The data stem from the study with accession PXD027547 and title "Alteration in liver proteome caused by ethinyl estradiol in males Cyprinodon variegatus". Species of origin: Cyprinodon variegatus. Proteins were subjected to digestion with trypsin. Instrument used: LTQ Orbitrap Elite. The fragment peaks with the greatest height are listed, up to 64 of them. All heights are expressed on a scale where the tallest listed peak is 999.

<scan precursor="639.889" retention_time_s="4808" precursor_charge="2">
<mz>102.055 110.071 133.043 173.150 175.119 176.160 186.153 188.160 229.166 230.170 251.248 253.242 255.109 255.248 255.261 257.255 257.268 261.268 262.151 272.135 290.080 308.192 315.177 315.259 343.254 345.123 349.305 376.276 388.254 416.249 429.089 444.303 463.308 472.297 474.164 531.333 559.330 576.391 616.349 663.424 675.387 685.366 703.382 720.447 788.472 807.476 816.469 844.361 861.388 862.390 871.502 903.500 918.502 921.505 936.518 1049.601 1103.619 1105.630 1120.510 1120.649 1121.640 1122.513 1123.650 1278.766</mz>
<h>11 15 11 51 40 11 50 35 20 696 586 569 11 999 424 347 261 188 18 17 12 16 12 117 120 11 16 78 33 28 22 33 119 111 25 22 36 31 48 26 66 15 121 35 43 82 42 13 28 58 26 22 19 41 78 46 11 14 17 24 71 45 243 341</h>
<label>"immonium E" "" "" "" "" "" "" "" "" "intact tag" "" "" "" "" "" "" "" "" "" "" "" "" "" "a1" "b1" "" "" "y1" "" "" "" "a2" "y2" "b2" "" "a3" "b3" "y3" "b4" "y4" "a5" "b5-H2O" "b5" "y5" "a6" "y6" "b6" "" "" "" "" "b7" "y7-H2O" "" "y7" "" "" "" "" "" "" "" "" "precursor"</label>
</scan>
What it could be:
1. [TMT6plex]-LESGSISK[TMT6plex] [99%]
Modifications: a TMT 6/10/11-plex tag on the N-terminus and a TMT 6/10/11-plex tag on K8
Calculated mass: 1277.7597 Da
Bond coverage: 7 of 7
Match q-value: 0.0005
Measured neutral mass: 1277.763 Da
Order not fixed by the main ion series: none